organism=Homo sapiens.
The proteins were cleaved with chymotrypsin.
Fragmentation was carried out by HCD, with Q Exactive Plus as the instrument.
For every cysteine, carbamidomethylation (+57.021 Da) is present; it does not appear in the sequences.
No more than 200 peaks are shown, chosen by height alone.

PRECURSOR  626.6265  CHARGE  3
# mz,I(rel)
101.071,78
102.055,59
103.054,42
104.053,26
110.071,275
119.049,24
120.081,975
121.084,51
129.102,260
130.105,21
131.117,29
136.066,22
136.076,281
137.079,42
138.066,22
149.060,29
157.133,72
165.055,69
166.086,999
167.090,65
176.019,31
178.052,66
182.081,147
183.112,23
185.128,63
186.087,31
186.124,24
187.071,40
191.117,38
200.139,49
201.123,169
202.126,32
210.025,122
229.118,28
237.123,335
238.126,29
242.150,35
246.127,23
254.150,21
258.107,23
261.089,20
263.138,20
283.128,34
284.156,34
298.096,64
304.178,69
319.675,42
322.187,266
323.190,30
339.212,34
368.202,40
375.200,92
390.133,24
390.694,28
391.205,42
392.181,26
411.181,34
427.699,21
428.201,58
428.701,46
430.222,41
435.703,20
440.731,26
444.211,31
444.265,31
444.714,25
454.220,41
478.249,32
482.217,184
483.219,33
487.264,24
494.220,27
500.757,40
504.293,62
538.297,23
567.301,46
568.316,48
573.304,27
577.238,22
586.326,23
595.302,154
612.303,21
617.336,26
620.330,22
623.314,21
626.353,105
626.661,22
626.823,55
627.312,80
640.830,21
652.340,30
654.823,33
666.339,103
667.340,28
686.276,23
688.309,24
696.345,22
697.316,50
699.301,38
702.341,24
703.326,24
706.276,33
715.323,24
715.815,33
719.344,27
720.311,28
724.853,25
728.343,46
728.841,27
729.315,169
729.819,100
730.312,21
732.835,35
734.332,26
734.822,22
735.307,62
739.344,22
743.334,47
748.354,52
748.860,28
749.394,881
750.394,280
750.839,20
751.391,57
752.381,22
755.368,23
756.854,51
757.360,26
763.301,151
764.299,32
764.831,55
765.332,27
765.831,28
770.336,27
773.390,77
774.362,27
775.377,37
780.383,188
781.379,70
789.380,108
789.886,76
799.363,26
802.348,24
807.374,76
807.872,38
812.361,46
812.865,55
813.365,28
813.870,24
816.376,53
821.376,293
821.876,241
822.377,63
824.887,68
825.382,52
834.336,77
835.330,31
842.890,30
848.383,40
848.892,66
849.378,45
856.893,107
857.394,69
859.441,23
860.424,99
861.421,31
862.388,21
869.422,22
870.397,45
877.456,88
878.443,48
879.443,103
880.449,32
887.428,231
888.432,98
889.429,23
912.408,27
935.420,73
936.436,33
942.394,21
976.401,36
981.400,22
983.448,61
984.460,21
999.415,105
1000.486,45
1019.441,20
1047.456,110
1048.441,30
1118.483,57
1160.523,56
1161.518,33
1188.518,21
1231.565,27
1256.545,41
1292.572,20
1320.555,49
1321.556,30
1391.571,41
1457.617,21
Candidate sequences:
  ALHCIANVGSREM[Oxidation]GEAF, 99%
Calculated mass: 1876.8560 Da
Explained intensity: 42%
Bond coverage: 13 of 16
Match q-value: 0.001
Organism: Homo sapiens
Order not fixed by the main ion series: A1-L2, S10-E12
Fragment ions: 166.086 is y1, 120.081 is immonium F, 237.123 is y2, 821.376 is b15++, 110.071 is immonium H, 322.187 is b3, 821.876 is b15++ iso1, 780.383 is b7, 482.217 is b4, 595.302 is b5, 856.893 is b16++, 999.415 is y9, 666.339 is b6, 879.443 is b8, 935.420 is y9-CH4SO, 157.133 is a2, 304.178 is b3-H2O, 857.394 is b16++ iso1, 848.892 is b16-NH3++ iso1, 167.090 is y1 iso1, 298.096 is int. HC, 822.377 is b15++ iso2, 185.128 is b2, 102.055 is immonium E, 812.865 is b15-NH3++, 121.084 is immonium F iso1, 756.854 is b14++, 728.343 is b13++, 454.220 is a4, 848.383 is b16-NH3++, 187.071 is int. GE, 411.181 is int. LHC, 483.219 is b4 iso1, 654.823 is b12++, 880.449 is b8 iso1, 186.087 is int. AN, 323.190 is b3 iso1, 238.126 is y2 iso1, 390.694 is b7++, 813.365 is b15-NH3++ iso1, 667.340 is b6 iso1, 770.336 is y14-NH3++, 719.344 is b13-H2O++, 728.841 is b13++ iso1, 757.360 is b14++ iso1, 104.053 is immonium M, 813.870 is b15-NH3++ iso2, 258.107 is int. GEA, 981.400 is y9-H2O, 752.381 is a7, 942.394 is y8
Likely co-fragmented peptide: LAKMEEANIQPNRVTY [z=3] - 182.081 is y1, 283.128 is y2, 444.265 is b4, 538.297 is y4, 573.304 is b5, 652.340 is y5, 749.394 is y6, 773.390 is b7, 877.456 is y7, 887.428 is b8